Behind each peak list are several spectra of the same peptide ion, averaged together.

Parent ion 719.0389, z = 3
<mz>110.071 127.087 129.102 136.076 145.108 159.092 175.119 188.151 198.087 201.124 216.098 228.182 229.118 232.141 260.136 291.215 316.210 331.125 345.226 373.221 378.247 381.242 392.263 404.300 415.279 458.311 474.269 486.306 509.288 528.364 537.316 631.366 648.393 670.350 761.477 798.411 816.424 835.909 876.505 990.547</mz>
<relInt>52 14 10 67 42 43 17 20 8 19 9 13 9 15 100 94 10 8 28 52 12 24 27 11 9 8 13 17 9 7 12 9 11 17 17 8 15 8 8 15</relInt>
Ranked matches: {"(itraq4)-DIIGGTDYWNDLSNRK(itraq4)": "99%"}
Modified residues: an iTRAQ 4-plex tag on the N-terminus and an iTRAQ 4-plex tag on K16 | Chemical formula: C89[13C]6H147N25[15N]2O30 | Intensity explained: 72% | Residues whose order the peaks leave open: G4-D7, Y8-W9, S13-R15
Ions assigned: y1 = 291.215; y4 = 648.393; y5 = 761.477; y5++ = 381.242; y6 = 876.505; y7 = 990.547; y9++ = 670.350; b1 = 260.136; b2 = 373.221; b3 = 486.306; b7 = 816.424; y4-NH3 = 631.366; b7-H2O = 798.411; a1 = 232.141; a2 = 345.226; a3 = 458.311; int. GGT-H2O = 198.087; int. LS = 201.124; int. GGT = 216.098; int. DL = 229.118; int. GGTD = 331.125; Y immonium = 136.076; W immonium = 159.092; cleaved tag = 145.108

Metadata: The sample is from Plasmodium falciparum. Tandem mass spectra were obtained by HCD.